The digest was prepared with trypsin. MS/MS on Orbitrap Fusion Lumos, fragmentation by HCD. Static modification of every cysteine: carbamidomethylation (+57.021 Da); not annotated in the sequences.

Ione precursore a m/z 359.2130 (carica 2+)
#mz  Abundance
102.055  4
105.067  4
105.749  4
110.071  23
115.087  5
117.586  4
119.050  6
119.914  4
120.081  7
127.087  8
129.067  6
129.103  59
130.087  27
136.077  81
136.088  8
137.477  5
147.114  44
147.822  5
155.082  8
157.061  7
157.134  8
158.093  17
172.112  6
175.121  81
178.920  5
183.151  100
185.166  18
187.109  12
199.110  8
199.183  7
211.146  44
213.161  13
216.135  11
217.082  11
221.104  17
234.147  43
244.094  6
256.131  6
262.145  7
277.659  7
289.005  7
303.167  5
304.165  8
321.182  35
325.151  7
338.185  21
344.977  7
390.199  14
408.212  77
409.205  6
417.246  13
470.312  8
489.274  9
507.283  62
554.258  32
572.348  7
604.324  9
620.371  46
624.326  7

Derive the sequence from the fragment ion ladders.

Neutral precursor mass: 716.411 Da, from m/z 359.2130 at charge 2+.

The y series goes from the C-terminus, and its starting value is water plus a proton (19.018):
y1 147.114: +128.096 = K
y2 234.147: +87.033 = S
y3 321.182: +87.035 = S
y4 408.212: +87.030 = S
y5 507.283: +99.071 = V
y6 604.324: +97.041 = P
From the last y ion to the whole peptide (MH+): 113.09 = L/I

The peptide LPVSSSK is the match, with a theoretical mass of 716.407 Da. The masses do not tell L from I, so that choice is not read from the ladders.

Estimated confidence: firm
Ion assignments: 129.10 y1-H2O, 130.09 y1-NH3, 147.11 y1, 183.15 a2, 187.11 int(VS), 211.15 b2, 216.14 y2-H2O, 234.15 y2, 303.17 y3-H2O, 321.18 y3, 390.20 y4-H2O, 408.21 y4, 489.27 y5-H2O, 507.28 y5, 604.32 y6